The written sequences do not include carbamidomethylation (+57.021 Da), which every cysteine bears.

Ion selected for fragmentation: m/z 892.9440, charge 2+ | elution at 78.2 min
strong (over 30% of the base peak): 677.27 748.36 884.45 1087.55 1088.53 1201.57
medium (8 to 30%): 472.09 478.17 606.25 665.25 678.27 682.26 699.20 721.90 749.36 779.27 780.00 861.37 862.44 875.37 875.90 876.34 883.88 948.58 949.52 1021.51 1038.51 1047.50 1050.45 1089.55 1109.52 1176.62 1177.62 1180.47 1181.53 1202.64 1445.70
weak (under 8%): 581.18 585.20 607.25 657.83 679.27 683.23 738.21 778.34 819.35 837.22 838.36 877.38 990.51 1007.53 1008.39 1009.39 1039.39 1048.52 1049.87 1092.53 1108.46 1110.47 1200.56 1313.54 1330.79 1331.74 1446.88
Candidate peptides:
- EVDAGHEVAVVVSAMSGK [0.99]
Explained intensity: 19%; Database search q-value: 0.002; Neutral mass: 1783.873 Da; Order taken from the database: E1-V2, D3-G5, A9-V10, V11-M15, S16-K18
Ion assignments: 748.36 [b15++] | 779.27 [y16++] | 948.58 [y10+] | 472.09 [b5+] | 1177.62 [a12+] | 883.88 [prec-H2O++] | 1176.62 [y12+] | 1047.50 [y11+] | 837.22 [b8+] | 778.34 [y8+] | 819.35 [b8-H2O+] | 738.21 [b7+] | 581.18 [a6+] | 1007.53 [b10+] | 1313.54 [y13+]

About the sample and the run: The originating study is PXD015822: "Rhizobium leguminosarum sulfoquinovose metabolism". The material is from Rhizobium cf. leguminosarum. Proteins were cut into peptides with trypsin. Spectra from LTQ Orbitrap Elite, fragmentation method CID. Expect fragment mass errors of up to 0.5 m/z.